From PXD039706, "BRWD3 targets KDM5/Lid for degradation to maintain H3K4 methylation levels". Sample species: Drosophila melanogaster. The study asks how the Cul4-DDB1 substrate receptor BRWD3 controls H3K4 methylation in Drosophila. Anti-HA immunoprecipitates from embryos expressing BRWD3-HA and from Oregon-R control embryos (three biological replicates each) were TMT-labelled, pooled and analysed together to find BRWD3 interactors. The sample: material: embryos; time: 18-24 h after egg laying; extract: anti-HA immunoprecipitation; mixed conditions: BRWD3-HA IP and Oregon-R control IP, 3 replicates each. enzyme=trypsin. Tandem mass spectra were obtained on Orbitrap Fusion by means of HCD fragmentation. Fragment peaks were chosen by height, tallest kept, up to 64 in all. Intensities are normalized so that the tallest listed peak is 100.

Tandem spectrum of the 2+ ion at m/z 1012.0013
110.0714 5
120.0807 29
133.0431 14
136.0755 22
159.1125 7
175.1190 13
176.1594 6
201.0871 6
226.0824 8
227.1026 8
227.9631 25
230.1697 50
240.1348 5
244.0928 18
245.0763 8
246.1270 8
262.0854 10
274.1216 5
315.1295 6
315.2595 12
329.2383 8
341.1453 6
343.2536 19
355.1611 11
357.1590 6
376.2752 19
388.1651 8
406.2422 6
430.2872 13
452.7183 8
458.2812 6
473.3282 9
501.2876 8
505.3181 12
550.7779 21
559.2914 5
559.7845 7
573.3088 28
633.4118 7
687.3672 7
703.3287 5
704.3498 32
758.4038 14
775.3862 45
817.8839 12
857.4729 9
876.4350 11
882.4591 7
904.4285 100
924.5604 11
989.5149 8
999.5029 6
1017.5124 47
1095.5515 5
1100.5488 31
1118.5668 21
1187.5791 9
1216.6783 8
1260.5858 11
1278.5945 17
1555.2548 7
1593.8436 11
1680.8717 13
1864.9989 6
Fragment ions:
b1 +(+229.16)-V 329.2383
b2 +E 458.2812
b3 +D 573.3088
b4 +M 704.3498
b5 +A 775.3862
b6 +E 904.4285
b7 +L 1017.5124
b8 +T 1118.5668
b9 +C(+57.02) 1278.5945
b7-H2O 999.5029
b8-H2O 1100.5488
b9-H2O 1260.5858
a2 430.2872
a6 876.4350
a7 989.5149
internal NEA 315.1295
internal C(+57.02)LN 388.1651
C(cam) immonium 133.0431
tag ion 230.1697
Leading candidate: (+229.16)-VEDMAELTC(+57.02)LNEASVL
Probability correct: 0.99
Alternatives: none close
PTMs: a TMT 6/10/11-plex tag on the N-terminus and carbamidomethylation on C9; Calculated monoisotopic mass: 2021.9852 Da; Precursor error: +1.4 ppm; Bonds covered: 9 of 15; Observed mass: 2021.988 Da